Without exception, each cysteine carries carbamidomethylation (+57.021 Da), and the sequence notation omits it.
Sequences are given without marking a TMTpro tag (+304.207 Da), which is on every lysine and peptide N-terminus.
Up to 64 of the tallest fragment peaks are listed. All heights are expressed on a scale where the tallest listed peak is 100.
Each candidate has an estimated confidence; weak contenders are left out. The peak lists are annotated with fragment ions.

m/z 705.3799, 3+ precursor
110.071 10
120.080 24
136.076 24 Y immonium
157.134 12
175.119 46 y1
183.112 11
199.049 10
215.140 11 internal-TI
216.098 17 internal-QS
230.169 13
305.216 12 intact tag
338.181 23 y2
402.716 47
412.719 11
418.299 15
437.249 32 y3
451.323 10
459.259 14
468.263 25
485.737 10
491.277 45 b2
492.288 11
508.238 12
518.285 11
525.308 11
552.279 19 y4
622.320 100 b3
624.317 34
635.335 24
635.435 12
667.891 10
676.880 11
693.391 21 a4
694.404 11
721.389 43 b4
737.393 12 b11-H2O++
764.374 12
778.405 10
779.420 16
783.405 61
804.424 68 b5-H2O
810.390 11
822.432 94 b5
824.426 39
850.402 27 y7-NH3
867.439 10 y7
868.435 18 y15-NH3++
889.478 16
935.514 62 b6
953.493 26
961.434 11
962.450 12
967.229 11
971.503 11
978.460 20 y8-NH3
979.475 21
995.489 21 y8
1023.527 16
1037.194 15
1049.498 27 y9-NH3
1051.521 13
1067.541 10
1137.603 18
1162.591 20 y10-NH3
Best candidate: GEMVTILAQSR[Deamidated]ADVYR
Certainty: 80%
Measured neutral mass: 2113.118 Da

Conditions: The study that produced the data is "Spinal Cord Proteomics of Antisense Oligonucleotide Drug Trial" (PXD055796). Source species: Homo sapiens. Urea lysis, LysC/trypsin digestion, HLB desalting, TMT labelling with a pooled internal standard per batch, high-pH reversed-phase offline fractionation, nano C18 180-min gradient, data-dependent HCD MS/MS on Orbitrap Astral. Sample conditions: run type: fraction series; material: spinal cord tissue; extract: high-pH reversed-phase peptide fraction; fraction: 86. The digest was prepared with trypsin. Run on Orbitrap Astral, fragmented with HCD.